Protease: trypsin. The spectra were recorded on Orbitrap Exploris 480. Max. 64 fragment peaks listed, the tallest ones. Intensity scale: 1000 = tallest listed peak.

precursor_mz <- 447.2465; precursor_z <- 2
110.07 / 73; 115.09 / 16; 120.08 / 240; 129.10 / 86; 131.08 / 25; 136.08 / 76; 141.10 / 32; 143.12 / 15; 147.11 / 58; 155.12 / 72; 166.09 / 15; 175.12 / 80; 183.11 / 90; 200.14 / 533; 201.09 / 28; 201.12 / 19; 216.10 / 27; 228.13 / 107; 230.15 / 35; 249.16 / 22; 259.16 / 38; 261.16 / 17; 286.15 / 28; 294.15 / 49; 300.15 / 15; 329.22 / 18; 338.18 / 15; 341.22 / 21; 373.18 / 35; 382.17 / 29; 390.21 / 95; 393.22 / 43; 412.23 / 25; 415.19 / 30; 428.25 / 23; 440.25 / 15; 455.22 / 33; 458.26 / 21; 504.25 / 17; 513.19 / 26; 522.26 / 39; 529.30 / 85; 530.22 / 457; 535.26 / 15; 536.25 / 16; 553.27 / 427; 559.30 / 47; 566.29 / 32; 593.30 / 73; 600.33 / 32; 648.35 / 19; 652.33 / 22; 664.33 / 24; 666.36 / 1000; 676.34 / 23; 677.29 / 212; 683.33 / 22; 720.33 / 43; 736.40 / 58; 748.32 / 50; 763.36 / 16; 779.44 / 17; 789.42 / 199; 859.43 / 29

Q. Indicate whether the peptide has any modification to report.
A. None.

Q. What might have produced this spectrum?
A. NILYSQR
Chance of being right: 0.99

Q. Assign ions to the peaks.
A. y1 = 175.12, y3 = 390.21, y4 = 553.27, y5 = 666.36, y6 = 779.44, b2 = 228.13, b3 = 341.22, y2-NH3 = 286.15, y3-NH3 = 373.18, y4-H2O = 535.26, y4-NH3 = 536.25, y5-H2O = 648.35, a2 = 200.14, internal SQ = 216.10, imm Y = 136.08

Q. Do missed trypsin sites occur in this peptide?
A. Missed sites: 0.

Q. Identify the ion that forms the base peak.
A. At m/z 666.36 the ion is y5, which denotes the last 5 residues (LYSQR), charge 1+.